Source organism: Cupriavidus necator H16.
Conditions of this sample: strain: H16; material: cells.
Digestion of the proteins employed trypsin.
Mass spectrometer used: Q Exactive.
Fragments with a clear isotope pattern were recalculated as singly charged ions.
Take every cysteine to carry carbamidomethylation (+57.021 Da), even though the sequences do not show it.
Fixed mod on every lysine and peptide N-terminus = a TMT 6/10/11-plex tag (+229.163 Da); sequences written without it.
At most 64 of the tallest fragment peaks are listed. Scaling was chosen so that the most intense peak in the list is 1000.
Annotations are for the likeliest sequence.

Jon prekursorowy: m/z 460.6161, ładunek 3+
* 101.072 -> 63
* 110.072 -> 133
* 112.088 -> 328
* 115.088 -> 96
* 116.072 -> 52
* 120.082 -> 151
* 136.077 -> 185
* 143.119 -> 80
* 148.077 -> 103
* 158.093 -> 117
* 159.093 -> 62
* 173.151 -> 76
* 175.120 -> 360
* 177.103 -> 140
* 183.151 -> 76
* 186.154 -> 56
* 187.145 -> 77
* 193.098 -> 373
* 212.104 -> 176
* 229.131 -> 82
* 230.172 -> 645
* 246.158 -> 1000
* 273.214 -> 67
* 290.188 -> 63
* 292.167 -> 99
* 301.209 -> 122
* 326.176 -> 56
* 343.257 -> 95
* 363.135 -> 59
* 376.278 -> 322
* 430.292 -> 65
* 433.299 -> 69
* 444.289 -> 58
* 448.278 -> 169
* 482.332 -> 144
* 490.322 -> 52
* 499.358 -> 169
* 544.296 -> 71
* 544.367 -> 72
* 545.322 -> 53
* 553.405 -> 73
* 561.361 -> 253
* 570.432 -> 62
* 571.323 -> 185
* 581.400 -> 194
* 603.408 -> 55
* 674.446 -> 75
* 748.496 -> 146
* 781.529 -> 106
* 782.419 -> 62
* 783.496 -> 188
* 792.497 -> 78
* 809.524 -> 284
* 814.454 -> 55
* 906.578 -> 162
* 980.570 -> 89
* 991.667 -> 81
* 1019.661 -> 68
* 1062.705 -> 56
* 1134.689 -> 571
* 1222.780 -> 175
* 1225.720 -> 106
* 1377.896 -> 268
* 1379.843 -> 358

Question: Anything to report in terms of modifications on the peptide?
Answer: No modification to report.

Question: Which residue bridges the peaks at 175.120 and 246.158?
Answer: Delta = 71.038; match: alanine (A) (residue mass 71.037).

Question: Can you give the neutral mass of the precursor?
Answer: Take the m/z, subtract 1.00728, multiply what remains by 3, and you get 1378.826 Da.

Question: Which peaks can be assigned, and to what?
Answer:
y_1 +R: 175.120
y_2 +A: 246.158
y_5 +PID: 571.323
y_7 +PN: 782.419
b_1 +L: 343.257
b_2 +R: 499.358
b_5 +VPN: 809.524
b_6 +P: 906.578
b_7 +I: 1019.661
b_8 +D: 1134.689
y_1-17: 158.093
y_2-17: 229.131
b_2-17: 482.332
b_3-17: 581.400
b_5-17: 792.497
a_3: 570.432
a_5: 781.529
a_7: 991.667
prec: 1379.843
int. PID: 326.176
immonium R-17: 112.088
whole tag: 230.172

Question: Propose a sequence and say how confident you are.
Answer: LRVPNPIDAR - very strong, 99%

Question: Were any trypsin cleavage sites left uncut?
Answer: Yes, 1: after R2.